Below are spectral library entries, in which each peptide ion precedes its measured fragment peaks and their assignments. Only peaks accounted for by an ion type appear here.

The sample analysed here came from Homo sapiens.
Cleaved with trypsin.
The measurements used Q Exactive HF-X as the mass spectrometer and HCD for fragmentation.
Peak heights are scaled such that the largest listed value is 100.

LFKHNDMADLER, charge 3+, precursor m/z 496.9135
104.053 14 immonium M
110.071 100 immonium H
120.081 53 immonium F
175.119 12 y1
233.165 5 a2
378.194 3 b6(2+)
417.247 5 y3
532.271 5 y4
550.741 7 y9(2+)
603.309 6 y5
688.323 3 y11(2+)
734.343 4 y6
963.418 3 y8
Confidence in the match: very strong, 99%